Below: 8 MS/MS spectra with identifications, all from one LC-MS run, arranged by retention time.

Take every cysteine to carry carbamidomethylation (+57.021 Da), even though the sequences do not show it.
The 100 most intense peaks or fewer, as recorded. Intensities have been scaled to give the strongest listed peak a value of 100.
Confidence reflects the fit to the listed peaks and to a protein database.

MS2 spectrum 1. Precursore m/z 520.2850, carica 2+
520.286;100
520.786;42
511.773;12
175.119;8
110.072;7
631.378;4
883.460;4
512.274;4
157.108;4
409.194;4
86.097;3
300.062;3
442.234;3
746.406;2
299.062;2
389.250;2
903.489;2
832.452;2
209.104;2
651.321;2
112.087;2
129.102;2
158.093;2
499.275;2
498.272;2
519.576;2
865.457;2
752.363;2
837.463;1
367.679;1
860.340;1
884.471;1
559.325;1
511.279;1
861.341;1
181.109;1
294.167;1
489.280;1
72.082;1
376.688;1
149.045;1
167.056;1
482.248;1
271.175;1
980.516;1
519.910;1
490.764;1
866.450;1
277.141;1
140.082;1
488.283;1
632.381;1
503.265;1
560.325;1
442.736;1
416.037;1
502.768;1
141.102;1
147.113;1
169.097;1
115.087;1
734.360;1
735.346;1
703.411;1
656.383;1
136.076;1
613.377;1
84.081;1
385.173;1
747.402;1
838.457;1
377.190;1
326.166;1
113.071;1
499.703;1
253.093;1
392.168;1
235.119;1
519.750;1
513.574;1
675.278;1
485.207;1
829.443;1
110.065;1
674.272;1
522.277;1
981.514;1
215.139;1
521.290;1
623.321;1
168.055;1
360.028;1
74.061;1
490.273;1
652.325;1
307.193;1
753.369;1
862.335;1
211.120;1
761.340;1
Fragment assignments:
175.119	y1 +R
389.250	y3 +TL
631.378	y5 +IE
746.406	y6 +D
883.460	y7 +H
442.234	y7 2+
294.167	b2 +RH
409.194	b3 +D
522.277	b4 +I
651.321	b5 +E
326.166	b5 2+
752.363	b6 +T
376.688	b6 2+
865.457	b7 +L
157.108	y1-H2O
158.093	y1-NH3
271.175	y2-NH3
277.141	b2-NH3
392.168	b3-NH3
734.360	b6-H2O
735.346	b6-NH3
367.679	b6-H2O 2+
623.321	a5
837.463	a7
511.279	precursor-H2O 2+
511.773	precursor-NH3 2+
520.286	precursor 2+
215.139	TL internal
253.093	HD internal
74.061	Imm-T
86.097	Imm-L/I
110.072	Imm-H
112.087	Imm-R-NH3
377.190	b6 2+ M+1
442.736	y7 2+ M+1
512.274	precursor-NH3 2+ M+1
520.786	precursor 2+ M+1
521.290	precursor 2+ M+2
632.381	y5 M+1
652.325	b5 M+1
753.369	b6 M+1
884.471	y7 M+1
Sequence: RHDIETLR, probability 0.99

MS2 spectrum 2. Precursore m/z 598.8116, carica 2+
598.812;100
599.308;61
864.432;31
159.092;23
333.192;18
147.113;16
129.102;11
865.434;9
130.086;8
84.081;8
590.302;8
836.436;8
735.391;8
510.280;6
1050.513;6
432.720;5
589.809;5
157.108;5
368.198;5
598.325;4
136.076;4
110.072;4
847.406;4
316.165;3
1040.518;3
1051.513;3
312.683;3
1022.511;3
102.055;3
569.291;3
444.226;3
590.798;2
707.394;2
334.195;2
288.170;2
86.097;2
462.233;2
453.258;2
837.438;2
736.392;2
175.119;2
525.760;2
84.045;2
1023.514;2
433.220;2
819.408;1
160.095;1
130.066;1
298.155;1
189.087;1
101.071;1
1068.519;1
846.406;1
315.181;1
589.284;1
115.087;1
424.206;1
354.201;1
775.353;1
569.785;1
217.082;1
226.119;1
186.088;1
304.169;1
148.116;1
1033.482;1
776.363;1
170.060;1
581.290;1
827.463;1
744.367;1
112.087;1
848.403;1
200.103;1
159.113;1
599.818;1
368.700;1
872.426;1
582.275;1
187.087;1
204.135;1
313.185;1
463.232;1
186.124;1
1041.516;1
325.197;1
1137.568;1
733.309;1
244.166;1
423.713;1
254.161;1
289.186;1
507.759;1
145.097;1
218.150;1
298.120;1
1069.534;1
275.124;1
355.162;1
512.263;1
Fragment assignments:
147.113	y1 +K
333.192	y2 +W
462.233	y3 +E
744.367	y6 +GPQ
872.426	y8 +GA
1040.518	y10 +PA
254.161	b2 +RP
325.197	b3 +A
453.258	b5 +GA
510.280	b6 +G
304.169	b7 2+ +P
735.391	b8 +Q
368.198	b8 2+
864.432	b9 +E
432.720	b9 2+
1050.513	b10 +W
525.760	b10 2+
129.102	y1-H2O
130.086	y1-NH3
315.181	y2-H2O
316.165	y2-NH3
444.226	y3-H2O
1022.511	y10-H2O
847.406	b9-NH3
423.713	b9-H2O 2+
424.206	b9-NH3 2+
1033.482	b10-NH3
707.394	a8
836.436	a9
589.809	precursor-H2O 2+
598.812	precursor 2+
186.088	GAG internal
200.103	AGA internal
226.119	PQ internal
355.162	PQE internal
84.045	Imm-E-H2O
84.081	Imm-K-NH3
101.071	Imm-Q
102.055	Imm-E
112.087	Imm-R-NH3
159.092	Imm-W
148.116	y1 M+1
160.095	Imm-W M+1
334.195	y2 M+1
368.700	b8 2+ M+1
433.220	b9 2+ M+1
463.232	y3 M+1
599.308	precursor 2+ M+1
736.392	b8 M+1
837.438	a9 M+1
848.403	b9-NH3 M+1
865.434	b9 M+1
1023.514	y10-H2O M+1
1041.516	y10 M+1
1051.513	b10 M+1
Sequence: RPAGAGPQEWK, probability 0.99

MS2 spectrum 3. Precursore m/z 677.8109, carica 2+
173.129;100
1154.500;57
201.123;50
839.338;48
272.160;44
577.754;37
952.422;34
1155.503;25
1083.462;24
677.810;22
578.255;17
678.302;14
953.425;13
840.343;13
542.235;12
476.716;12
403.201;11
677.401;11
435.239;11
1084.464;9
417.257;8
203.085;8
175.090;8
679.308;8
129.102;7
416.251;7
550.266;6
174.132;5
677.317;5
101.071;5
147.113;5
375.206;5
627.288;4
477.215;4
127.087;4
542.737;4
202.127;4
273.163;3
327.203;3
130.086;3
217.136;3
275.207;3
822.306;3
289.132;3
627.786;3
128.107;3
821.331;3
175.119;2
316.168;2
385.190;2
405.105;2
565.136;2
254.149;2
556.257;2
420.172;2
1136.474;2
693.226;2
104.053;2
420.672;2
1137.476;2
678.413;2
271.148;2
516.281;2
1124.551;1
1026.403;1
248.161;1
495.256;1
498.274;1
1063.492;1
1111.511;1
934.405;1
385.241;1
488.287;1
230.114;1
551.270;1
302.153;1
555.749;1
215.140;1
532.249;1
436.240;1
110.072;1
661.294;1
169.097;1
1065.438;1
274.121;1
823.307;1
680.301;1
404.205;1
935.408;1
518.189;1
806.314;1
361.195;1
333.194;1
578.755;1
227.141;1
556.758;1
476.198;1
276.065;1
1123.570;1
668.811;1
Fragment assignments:
147.113	y1 +K
275.207	y2 +K
435.239	y3 +C
550.266	y4 +D
839.338	y6 +CE
420.172	y6 2+
952.422	y7 +I
476.716	y7 2+
1083.462	y8 +M
542.235	y8 2+
1154.500	y9 +A
577.754	y9 2+
627.288	y10 2+ +V
201.123	b2 +TV
272.160	b3 +A
403.201	b4 +M
516.281	b5 +I
129.102	y1-H2O
130.086	y1-NH3
532.249	y4-H2O
661.294	y5-H2O
821.331	y6-H2O
822.306	y6-NH3
934.405	y7-H2O
254.149	b3-H2O
385.190	b4-H2O
498.274	b5-H2O
173.129	a2
375.206	a4
488.287	a5
668.811	precursor-H2O 2+
677.810	precursor 2+
175.090	AM-CO internal
203.085	AM internal
274.121	IC internal
276.065	DC internal
289.132	CK internal
302.153	VAM internal
316.168	AMI internal
405.105	CED internal
476.198	AMIC internal
518.189	ICED internal
565.136	CEDC internal
104.053	Imm-M
174.132	a2 M+1
202.127	b2 M+1
273.163	b3 M+1
404.205	b4 M+1
420.672	y6 2+ M+1
436.240	y3 M+1
477.215	y7 2+ M+1
542.737	y8 2+ M+1
551.270	y4 M+1
578.255	y9 2+ M+1
578.755	y9 2+ M+2
627.786	y10 2+ M+1
823.307	y6-NH3 M+1
840.343	y6 M+1
935.408	y7-H2O M+1
953.425	y7 M+1
1084.464	y8 M+1
1155.503	y9 M+1
Sequence: TVAMICEDCKK, probability 0.99

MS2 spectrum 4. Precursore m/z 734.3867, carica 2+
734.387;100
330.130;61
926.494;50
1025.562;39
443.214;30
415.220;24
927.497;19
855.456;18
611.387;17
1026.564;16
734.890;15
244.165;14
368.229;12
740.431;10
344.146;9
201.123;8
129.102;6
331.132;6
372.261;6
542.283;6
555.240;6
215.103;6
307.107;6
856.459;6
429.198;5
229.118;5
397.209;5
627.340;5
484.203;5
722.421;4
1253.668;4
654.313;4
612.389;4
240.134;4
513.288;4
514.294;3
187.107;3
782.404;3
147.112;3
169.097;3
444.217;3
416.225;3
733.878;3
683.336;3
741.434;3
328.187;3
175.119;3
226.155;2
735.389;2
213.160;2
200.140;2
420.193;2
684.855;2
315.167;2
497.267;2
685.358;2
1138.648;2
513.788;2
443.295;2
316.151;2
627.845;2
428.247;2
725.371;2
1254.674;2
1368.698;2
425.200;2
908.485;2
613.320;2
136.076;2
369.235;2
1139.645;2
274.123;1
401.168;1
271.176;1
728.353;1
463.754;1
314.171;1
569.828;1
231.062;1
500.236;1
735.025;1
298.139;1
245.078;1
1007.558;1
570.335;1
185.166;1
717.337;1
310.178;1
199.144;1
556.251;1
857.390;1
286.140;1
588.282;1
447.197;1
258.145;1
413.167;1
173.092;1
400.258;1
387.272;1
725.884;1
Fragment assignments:
147.112	y1 +K
244.165	y2 +P
372.261	y3 +K
443.295	y4 +A
611.387	y6 +PA
740.431	y7 +E
855.456	y8 +D
926.494	y9 +A
463.754	y9 2+
1025.562	y10 +V
513.288	y10 2+
1138.648	y11 +I
569.828	y11 2+
1253.668	y12 +D
627.340	y12 2+
1368.698	y13 +D
684.855	y13 2+
215.103	b2 +VD
330.130	b3 +D
443.214	b4 +I
542.283	b5 +V
613.320	b6 +A
728.353	b7 +D
857.390	b8 +E
129.102	y1-H2O
226.155	y2-H2O
722.421	y7-H2O
908.485	y9-H2O
1007.558	y10-H2O
425.200	b4-H2O
187.107	a2
415.220	a4
734.387	precursor 2+
169.097	PA internal
185.166	IV-CO internal
200.140	AK internal
201.123	DI-CO internal
213.160	IV internal
229.118	DI internal
231.062	DD internal
240.134	PAA internal
245.078	DE internal
271.176	AAK internal
286.140	VAD internal
298.139	EPA internal
328.187	DIV internal
344.146	DDI internal
368.229	PAAK internal
413.167	ADEP internal
331.132	b3 M+1
369.235	PAAK internal M+1
416.225	a4 M+1
444.217	b4 M+1
513.788	y10 2+ M+1
570.335	y11 2+ M+1
612.389	y6 M+1
627.845	y12 2+ M+1
685.358	y13 2+ M+1
734.890	precursor 2+ M+1
735.389	precursor 2+ M+2
741.434	y7 M+1
856.459	y8 M+1
927.497	y9 M+1
1026.564	y10 M+1
1139.645	y11 M+1
1254.674	y12 M+1
Sequence: VDDIVADEPAAKPK, probability 0.99

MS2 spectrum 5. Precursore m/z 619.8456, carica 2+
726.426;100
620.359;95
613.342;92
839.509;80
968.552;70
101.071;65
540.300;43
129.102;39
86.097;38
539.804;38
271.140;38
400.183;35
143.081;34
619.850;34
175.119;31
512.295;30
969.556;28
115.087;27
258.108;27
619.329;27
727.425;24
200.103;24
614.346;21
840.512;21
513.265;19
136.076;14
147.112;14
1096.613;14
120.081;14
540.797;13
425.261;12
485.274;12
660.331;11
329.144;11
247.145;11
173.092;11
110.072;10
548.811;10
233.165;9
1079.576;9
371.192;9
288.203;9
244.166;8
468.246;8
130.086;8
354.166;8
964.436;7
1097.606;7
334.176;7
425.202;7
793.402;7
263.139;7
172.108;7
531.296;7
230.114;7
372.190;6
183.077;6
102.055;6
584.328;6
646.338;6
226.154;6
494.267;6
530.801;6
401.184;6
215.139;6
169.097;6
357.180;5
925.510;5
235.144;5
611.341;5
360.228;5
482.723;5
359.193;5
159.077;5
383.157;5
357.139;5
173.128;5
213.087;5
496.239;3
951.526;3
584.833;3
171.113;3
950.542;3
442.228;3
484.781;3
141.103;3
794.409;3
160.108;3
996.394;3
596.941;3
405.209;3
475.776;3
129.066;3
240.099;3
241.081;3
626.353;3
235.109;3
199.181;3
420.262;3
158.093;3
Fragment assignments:
175.119	y1 +R
288.203	y2 +L
425.261	y3 +H
512.295	y4 +S
613.342	y5 +T
726.426	y6 +I
839.509	y7 +L
420.262	y7 2+
968.552	y8 +E
484.781	y8 2+
1096.613	y9 +Q
548.811	y9 2+
584.328	y10 2+ +A
143.081	b2 +AA
271.140	b3 +Q
400.183	b4 +E
513.265	b5 +L
626.353	b6 +I
158.093	y1-NH3
950.542	y8-H2O
951.526	y8-NH3
475.776	y8-H2O 2+
1079.576	y9-NH3
539.804	y9-H2O 2+
540.300	y9-NH3 2+
383.157	b4-NH3
496.239	b5-NH3
115.087	a2
372.190	a4
485.274	a5
619.850	precursor 2+
172.108	AQ-CO internal
200.103	AQ internal
215.139	IT internal
230.114	QE-CO internal
240.099	QE-H2O internal
258.108	QE internal
329.144	AQE internal
371.192	QEL internal
442.228	AQEL internal
86.097	Imm-L/I
101.071	Imm-Q
102.055	Imm-E
110.072	Imm-H
401.184	b4 M+1
540.797	y9-NH3 2+ M+1
584.833	y10 2+ M+1
614.346	y5 M+1
727.425	y6 M+1
840.512	y7 M+1
969.556	y8 M+1
Sequence: AAQELITSHLR, probability 0.99

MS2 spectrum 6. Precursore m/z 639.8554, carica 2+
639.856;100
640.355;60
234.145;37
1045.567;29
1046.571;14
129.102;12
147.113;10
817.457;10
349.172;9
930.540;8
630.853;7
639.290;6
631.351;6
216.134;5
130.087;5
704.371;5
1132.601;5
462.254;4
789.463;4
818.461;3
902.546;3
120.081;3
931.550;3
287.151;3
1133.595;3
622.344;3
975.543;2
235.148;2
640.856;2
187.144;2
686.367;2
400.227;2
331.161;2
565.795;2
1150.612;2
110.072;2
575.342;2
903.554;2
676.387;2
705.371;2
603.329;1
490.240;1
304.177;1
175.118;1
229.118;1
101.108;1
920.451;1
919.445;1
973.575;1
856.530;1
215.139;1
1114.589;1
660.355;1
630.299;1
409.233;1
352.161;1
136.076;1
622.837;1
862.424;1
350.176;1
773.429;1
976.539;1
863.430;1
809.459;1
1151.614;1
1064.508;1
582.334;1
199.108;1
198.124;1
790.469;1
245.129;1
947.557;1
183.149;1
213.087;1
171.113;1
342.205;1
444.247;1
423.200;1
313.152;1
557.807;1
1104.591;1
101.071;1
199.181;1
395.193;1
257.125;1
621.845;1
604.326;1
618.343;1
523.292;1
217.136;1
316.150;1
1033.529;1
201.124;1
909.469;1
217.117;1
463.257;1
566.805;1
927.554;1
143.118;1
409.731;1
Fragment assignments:
147.113	y1 +K
234.145	y2 +S
349.172	y3 +D
462.254	y4 +L
575.342	y5 +L
676.387	y6 +T
789.463	y7 +L
975.543	y9 +GE
304.177	b2 +FR
490.240	b4 +GE
603.329	b5 +L
704.371	b6 +T
817.457	b7 +L
409.233	b7 2+
930.540	b8 +L
1045.567	b9 +D
523.292	b9 2+
1132.601	b10 +S
129.102	y1-H2O
130.087	y1-NH3
216.134	y2-H2O
217.117	y2-NH3
331.161	y3-H2O
444.247	y4-H2O
287.151	b2-NH3
686.367	b6-H2O
400.227	b7-H2O 2+
1114.589	b10-H2O
902.546	a8
630.853	precursor-H2O 2+
639.856	precursor 2+
187.144	LT-CO internal
201.124	LD-CO internal
215.139	LT internal
229.118	LD internal
316.150	LDS internal
342.205	LLD internal
101.108	Imm-K
120.081	Imm-F
217.136	y2-H2O M+1
235.148	y2 M+1
350.176	y3 M+1
409.731	b7 2+ M+1
463.257	y4 M+1
631.351	precursor-H2O 2+ M+1
640.355	precursor 2+ M+1
640.856	precursor 2+ M+2
705.371	b6 M+1
790.469	y7 M+1
818.461	b7 M+1
903.554	a8 M+1
931.550	b8 M+1
976.539	y9 M+1
1046.571	b9 M+1
1133.595	b10 M+1
Sequence: FRGELTLLDSK, probability 0.99

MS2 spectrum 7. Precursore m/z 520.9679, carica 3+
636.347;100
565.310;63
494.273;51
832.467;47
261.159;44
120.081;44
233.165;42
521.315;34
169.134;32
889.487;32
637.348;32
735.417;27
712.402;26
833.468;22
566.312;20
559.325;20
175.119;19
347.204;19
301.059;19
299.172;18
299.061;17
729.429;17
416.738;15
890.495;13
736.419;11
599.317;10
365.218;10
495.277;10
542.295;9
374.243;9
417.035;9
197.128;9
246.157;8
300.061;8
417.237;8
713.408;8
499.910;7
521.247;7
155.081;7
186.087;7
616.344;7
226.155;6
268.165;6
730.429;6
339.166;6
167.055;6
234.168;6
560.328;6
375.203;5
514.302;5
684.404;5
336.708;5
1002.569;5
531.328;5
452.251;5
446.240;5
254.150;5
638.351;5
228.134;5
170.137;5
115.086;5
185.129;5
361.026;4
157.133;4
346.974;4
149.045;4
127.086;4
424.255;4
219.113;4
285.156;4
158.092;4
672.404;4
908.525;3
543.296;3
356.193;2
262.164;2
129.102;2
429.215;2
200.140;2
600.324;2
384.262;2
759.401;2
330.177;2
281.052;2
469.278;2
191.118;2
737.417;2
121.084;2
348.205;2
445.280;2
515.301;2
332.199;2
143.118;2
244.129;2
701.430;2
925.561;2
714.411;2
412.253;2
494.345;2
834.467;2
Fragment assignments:
175.119	y1 +R
246.157	y2 +A
347.204	y3 +T
494.273	y4 +F
565.310	y5 +A
636.347	y6 +A
735.417	y7 +V
832.467	y8 +P
416.738	y8 2+
889.487	y9 +G
1002.569	y10 +L
261.159	b2 +IF
374.243	b3 +L
445.280	b4 +A
559.325	b5 +N
672.404	b6 +L
729.429	b7 +G
925.561	b9 +PV
158.092	y1-NH3
330.177	y3-NH3
542.295	b5-NH3
712.402	b7-NH3
908.525	b9-NH3
233.165	a2
531.328	a5
701.430	a7
127.086	GP-CO internal
155.081	GP internal
157.133	LA-CO internal
169.134	PV-CO internal
185.129	LA internal
186.087	AN internal
191.118	AF-CO internal
197.128	PV internal
200.140	NL-CO internal
219.113	AF internal
228.134	NL internal
254.150	GPV internal
268.165	LGP internal
285.156	NLG internal
299.172	LAN internal
332.199	FLA internal
356.193	ANLG internal
412.253	LANL internal
446.240	FLAN internal
120.081	Imm-F
121.084	Imm-F M+1
170.137	PV-CO internal M+1
234.168	a2 M+1
262.164	b2 M+1
348.205	y3 M+1
417.237	y8 2+ M+1
495.277	y4 M+1
543.296	b5-NH3 M+1
560.328	b5 M+1
566.312	y5 M+1
637.348	y6 M+1
638.351	y6 M+2
713.408	b7-NH3 M+1
714.411	b7-NH3 M+2
730.429	b7 M+1
736.419	y7 M+1
737.417	y7 M+2
833.468	y8 M+1
834.467	y8 M+2
890.495	y9 M+1
Sequence: IFLANLGPVAAFTAR, probability 0.99

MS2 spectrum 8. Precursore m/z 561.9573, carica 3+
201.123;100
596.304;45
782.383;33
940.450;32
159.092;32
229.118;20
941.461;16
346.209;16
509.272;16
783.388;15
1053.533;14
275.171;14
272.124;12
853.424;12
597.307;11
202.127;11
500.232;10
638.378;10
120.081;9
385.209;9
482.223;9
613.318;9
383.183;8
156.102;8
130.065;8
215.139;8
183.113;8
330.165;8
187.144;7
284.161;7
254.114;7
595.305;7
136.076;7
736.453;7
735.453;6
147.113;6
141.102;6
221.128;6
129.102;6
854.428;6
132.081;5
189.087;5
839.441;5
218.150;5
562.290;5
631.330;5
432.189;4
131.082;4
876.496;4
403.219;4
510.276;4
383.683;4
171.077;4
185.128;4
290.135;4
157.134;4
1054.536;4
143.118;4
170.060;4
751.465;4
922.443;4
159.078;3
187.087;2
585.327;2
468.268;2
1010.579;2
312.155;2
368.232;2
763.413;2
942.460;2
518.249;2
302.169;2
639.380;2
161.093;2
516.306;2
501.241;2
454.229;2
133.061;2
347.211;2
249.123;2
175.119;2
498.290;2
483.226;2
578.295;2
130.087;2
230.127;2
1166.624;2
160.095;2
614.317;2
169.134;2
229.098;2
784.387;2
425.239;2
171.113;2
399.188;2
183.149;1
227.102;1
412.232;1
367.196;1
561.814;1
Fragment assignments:
147.113	y1 +K
218.150	y2 +A
275.171	y3 +G
346.209	y4 +A
509.272	y5 +Y
596.304	y6 +S
782.383	y7 +W
853.424	y8 +A
940.450	y9 +S
1053.533	y10 +L
1166.624	y11 +L
229.118	b2 +DI
330.165	b3 +T
518.249	b5 +ST
631.330	b6 +L
129.102	y1-H2O
130.087	y1-NH3
578.295	y6-H2O
383.183	y7-NH3 2+
922.443	y9-H2O
312.155	b3-H2O
399.188	b4-H2O
500.232	b5-H2O
613.318	b6-H2O
201.123	a2
302.169	a3
131.082	SA-CO internal
159.078	SA internal
161.093	TS-CO internal
171.077	TS-H2O internal
187.144	IT-CO internal
189.087	TS internal
215.139	IT internal
272.124	TST-H2O internal
290.135	TST internal
403.219	ITST internal
432.189	SAWS internal
136.076	Imm-Y
159.092	Imm-W
160.095	Imm-W M+1
202.127	a2 M+1
347.211	y4 M+1
383.683	y7-NH3 2+ M+1
510.276	y5 M+1
597.307	y6 M+1
614.317	b6-H2O M+1
783.388	y7 M+1
784.387	y7 M+2
854.428	y8 M+1
941.461	y9 M+1
942.460	y9 M+2
1054.536	y10 M+1
Sequence: DITSTLLSAWSYAGAK, probability 0.99

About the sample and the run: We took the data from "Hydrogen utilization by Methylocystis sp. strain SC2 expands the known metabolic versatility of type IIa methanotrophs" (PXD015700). Source species: Methylocystis hydrogenophila. Cell pellets lysed by sonication in 2% sodium deoxycholate with TCEP at 95 °C, alkylated with iodoacetamide, digested with LysC and trypsin, SDC removed with TFA, C18 desalted; label-free LC-MS/MS on Q Exactive. Sample details: strain: SC2; material: cells. The protein sample was treated with trypsin for digestion. Run on Q Exactive.